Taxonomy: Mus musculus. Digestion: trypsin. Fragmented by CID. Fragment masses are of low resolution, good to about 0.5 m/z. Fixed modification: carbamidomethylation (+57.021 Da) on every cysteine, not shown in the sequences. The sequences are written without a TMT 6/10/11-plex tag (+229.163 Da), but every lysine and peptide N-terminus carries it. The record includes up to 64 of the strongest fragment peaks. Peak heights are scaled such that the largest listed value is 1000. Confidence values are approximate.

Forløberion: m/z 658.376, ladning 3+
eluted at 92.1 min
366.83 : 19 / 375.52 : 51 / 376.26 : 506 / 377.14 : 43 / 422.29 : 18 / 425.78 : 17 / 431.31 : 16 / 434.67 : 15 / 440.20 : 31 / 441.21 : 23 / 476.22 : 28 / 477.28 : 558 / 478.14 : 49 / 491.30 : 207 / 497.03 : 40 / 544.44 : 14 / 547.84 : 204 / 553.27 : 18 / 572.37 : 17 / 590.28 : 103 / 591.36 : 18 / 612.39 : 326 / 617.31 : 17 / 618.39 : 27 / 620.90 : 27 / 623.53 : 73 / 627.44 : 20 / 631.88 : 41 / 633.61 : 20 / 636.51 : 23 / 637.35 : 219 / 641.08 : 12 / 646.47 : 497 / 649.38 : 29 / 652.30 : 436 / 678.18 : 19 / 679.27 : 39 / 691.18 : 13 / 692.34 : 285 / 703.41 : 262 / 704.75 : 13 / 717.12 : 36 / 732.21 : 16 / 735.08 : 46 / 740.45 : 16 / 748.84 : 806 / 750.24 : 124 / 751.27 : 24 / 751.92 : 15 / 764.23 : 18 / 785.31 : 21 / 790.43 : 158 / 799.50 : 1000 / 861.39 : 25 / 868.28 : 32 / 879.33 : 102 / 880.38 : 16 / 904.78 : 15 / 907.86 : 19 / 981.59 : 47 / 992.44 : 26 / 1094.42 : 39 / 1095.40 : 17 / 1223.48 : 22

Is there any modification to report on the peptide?
None to report.

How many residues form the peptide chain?
The peptide is 13 residues long.

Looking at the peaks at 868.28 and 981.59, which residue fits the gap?
The step is 113.31; leucine or isoleucine (L/I) has residue mass 113.08 and matches it.

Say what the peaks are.
376.26 = y1, 477.28 = y2, 590.28 = y3, 750.24 = y4, 879.33 = y5, 440.20 = y5++, 992.44 = y6, 497.03 = y6++, 868.28 = b6, 981.59 = b7, 491.30 = b7++, 1094.42 = b8, 547.84 = b8++, 1223.48 = b9, 612.39 = b9++, 692.34 = b10++, 748.84 = b11++, 799.50 = b12++, 861.39 = y5-H2O, 790.43 = b12-H2O++, 652.30 = precursor-H2O+++, 377.14 = y1 13C, 478.14 = y2 13C, 591.36 = y3 13C, 751.27 = y4 13C, 880.38 = y5 13C, 1095.40 = b8 13C

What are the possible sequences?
{"HATDTILIECLTK": "firm"}

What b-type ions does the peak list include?
b6, b7, b8, b9, b10, b11 and b12.

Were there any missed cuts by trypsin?
No site was missed.